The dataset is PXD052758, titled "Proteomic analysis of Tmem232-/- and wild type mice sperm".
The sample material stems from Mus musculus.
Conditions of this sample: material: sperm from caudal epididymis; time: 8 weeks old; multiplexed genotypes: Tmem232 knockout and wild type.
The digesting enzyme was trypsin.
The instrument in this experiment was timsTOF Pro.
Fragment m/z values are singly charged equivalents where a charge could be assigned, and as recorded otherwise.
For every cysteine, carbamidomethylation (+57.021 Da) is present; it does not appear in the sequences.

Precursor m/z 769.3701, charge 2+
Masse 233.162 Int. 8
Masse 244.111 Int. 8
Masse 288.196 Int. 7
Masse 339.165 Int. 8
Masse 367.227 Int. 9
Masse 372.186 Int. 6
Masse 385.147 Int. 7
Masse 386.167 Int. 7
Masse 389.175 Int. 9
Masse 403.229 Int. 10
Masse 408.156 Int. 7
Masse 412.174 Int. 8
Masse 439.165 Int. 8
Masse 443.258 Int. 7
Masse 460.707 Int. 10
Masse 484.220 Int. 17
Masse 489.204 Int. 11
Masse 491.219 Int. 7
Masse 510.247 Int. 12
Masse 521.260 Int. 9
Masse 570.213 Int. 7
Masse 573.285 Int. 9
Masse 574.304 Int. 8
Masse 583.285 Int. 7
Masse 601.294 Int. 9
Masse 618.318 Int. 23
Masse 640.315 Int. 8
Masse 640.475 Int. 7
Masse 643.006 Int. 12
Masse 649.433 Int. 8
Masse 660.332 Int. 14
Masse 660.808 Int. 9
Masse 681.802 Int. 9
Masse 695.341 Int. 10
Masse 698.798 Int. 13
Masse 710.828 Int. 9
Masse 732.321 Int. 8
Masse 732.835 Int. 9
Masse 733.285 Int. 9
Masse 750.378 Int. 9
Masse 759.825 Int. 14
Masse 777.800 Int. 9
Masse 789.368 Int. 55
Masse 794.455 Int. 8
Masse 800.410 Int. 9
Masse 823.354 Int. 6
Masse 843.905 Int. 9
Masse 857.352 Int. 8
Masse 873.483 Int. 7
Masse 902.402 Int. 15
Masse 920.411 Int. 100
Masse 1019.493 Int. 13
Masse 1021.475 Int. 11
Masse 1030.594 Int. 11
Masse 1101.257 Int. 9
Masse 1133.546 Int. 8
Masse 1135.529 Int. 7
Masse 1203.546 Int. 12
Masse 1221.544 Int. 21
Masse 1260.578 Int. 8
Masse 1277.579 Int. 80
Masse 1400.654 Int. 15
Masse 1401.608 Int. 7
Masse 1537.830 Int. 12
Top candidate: FLGSNVMEEQDLR (very high)
Modified residues: none; Calculated mass: 1536.7242 Da; Intensity explained: 49%; Backbone bonds with an ion: 7 of 12; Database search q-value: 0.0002; Neutral mass: 1536.726 Da; Stretches of unproven order: F1-L2, G3-S4, E9-Q10, D11-R13
Fragment matches:
ion	m/z
a2	233.162
internal LGSN	372.186
y3	403.229
y7²⁺	460.707
internal VMEE	489.204
y8²⁺	510.247
b6-NH3	601.294
b6	618.318
y5	660.332
y6	789.368
y7-H2O	902.402
y7	920.411
y8	1019.493
y9	1133.546
b10	1135.529
y10-NH3	1203.546
y11-NH3	1260.578
y11	1277.579